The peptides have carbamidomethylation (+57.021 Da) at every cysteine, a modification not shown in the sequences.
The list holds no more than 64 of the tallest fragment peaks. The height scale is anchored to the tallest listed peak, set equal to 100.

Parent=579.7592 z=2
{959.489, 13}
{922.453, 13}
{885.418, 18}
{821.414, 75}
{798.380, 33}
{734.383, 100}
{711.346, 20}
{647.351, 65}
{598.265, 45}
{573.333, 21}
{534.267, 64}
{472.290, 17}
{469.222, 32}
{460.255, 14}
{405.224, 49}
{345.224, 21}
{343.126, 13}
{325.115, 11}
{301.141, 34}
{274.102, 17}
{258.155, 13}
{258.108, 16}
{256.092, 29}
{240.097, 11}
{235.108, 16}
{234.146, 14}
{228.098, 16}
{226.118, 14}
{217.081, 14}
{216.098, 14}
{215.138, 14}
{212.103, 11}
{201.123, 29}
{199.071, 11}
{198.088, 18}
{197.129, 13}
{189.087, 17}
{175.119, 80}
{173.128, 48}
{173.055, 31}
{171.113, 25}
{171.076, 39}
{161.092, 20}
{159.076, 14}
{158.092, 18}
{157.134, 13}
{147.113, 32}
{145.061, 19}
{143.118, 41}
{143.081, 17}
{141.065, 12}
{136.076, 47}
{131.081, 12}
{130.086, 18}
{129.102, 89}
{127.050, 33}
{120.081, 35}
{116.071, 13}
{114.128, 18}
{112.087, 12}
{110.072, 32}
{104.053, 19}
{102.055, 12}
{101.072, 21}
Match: GDTSSLEFM[Oxidation]R
Confidence in the match: 0.99
PTMs: oxidation on M9 | Formula: C47H75N13O19S | Theoretical neutral mass: 1157.5023 Da | Mass error: +1.3 ppm | Cleavages seen: 7 of 9 | Cleavage: one end was not made by the enzyme
Fragment ions: y1 (175.119), y3 (469.222), y4 (598.265), y5 (711.346), y6 (798.380), y7 (885.418), b2 (173.055), b3 (274.102), y1-NH3 (158.092), y2-CH4SO (258.155), y3-CH4SO (405.224), y4-CH4SO (534.267), y5-CH4SO (647.351), y6-CH4SO (734.383), y7-CH4SO (821.414), b3-H2O (256.092), b4-H2O (343.126), a2 (145.061), immonium E (102.055), immonium M (104.053), immonium R-NH3 (112.087), immonium F (120.081)

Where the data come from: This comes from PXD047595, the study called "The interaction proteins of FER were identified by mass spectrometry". The sample material stems from Arabidopsis thaliana. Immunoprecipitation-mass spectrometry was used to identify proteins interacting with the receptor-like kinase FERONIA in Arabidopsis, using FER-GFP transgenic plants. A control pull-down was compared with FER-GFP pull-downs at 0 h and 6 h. Sample conditions: genotype: FER-GFP transgenic; treatment: FER-GFP pull-down. Enzyme: trypsin. Data were collected with HCD fragmentation on Q Exactive Plus.